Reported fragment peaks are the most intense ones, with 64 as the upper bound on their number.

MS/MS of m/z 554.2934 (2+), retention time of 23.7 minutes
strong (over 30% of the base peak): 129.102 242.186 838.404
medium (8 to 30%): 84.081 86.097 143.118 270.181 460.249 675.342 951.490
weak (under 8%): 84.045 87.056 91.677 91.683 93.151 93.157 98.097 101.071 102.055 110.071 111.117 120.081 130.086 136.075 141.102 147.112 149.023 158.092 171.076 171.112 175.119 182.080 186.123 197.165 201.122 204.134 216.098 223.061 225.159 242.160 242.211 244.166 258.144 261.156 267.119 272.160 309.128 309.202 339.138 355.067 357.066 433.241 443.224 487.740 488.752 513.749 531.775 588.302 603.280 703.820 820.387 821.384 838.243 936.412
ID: (+57.02)-VIYSQPSTR, probability 75%
Neutral mass: 1106.572 Da
Fragment ions: 84.045: imm. Q-NH3, 86.097: imm. L/I, 101.071: imm. Q, 129.102: a1, 136.075: imm. Y, 158.092: y1-NH3, 175.119: y1, 216.098: SQ internal, 242.186: a2, 270.181: b2, 433.241: b3, 443.224: y4-NH3, 460.249: y4, 588.302: y5, 675.342: y6, 820.387: y7-H2O, 821.384: y7-NH3, 838.404: y7, 951.490: y8

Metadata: Runs compare knockout and wild-type samples across two acquisition batches. The later batch pairs liver and lung samples from individual knockout and wild-type animals; the earlier batch splits samples into H and L groups. Protein digestion was performed with trypsin. Frag. method: HCD.